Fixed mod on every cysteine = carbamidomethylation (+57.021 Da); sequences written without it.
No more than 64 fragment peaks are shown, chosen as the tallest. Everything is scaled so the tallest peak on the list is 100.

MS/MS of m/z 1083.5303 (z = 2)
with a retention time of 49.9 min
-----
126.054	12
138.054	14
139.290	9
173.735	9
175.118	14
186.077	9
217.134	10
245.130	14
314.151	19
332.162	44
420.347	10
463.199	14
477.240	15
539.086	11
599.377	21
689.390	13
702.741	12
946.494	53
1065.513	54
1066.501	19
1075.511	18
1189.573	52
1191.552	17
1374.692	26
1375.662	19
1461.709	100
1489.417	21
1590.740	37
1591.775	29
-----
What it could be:
- IMSMIESGKNEGAELVSGGTR [very strong, 99%]
Mods: none
Chemical formula: C88H152N26O33S2
Error: +0.2 ppm
Explained intensity: 59%
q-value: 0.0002
Residues whose order the peaks leave open: I1-M2, I5-E6, G8-K9, N10-E11, G12-E14, S17-T20
Marked peaks: 175.118 (y1), 217.134 (a2), 245.130 (b2), 314.151 (b3-H2O), 332.162 (b3), 463.199 (b4), 477.240 (y5), 689.390 (y7), 946.494 (y10), 1189.573 (y12), 1374.692 (y14), 1461.709 (y15), 1590.740 (b15)

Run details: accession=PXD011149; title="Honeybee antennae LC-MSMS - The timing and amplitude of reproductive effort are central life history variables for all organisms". Organism: Apis mellifera. Proteins were proteolysed with trypsin. What were the spectra measured on? Q Exactive.